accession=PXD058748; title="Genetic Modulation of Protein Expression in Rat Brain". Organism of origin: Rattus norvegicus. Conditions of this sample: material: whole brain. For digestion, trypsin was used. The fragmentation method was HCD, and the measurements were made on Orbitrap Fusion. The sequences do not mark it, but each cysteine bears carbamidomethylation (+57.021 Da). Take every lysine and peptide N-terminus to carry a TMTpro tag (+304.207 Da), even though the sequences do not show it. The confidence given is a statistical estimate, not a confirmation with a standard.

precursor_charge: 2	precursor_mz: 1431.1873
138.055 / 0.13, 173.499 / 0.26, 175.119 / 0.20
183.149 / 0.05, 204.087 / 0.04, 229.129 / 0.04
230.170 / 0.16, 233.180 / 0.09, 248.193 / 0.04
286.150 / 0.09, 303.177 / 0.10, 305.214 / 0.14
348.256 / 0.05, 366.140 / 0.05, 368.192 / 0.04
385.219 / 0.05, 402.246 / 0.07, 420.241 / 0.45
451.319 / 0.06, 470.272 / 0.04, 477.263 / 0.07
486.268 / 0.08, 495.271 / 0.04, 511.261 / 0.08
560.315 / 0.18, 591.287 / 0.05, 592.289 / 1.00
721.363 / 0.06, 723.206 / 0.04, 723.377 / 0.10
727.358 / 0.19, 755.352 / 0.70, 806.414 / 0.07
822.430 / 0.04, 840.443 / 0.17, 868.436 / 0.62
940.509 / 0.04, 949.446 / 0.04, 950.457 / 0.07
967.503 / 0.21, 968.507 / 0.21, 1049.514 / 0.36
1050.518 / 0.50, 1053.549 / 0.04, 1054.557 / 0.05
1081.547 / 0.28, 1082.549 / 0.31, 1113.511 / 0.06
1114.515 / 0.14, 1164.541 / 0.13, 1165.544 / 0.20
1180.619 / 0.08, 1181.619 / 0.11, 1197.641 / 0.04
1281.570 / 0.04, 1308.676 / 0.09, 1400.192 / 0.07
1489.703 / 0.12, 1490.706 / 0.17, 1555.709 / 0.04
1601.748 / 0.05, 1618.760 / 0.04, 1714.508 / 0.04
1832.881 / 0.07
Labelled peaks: y1 +R = 175.119; y2 +Q = 303.177; y3 +V = 402.246; y5 +GT = 560.315; y6 +Y = 723.377; y9 +GWM(+15.99) = 1113.511; b1 +D = 420.241; b2 +G = 477.263; b3 +D = 592.289; b4 +Y = 755.352; b5 +I = 868.436; b6 +V = 967.503; b7 +N = 1081.547; b8 +V = 1180.619; b9 +Q = 1308.676; y2-NH3 = 286.150; y3-NH3 = 385.219; y4-NH3 = 486.268; y7-CH4SO = 806.414; y9-CH4SO = 1049.514; y10-CH4SO = 1164.541; y13-CH4SO = 1489.703; a4 = 727.358; a5 = 840.443; a7 = 1053.549; intact tag = 305.214; b6 isotope = 968.507; a7 isotope = 1054.557; b7 isotope = 1082.549; b8 isotope = 1181.619; y13-CH4SO isotope = 1490.706
First choice: DGDYIVNVQPIDDGWM(+15.99)YGTVQR
Posterior probability: 98%
Lower-ranked matches: n/a
Mods: oxidation on M16; Error: -2.2 ppm; Organism: Rattus norvegicus; Order not fixed by the main ion series: P10-D13, G14-M16, G18-T19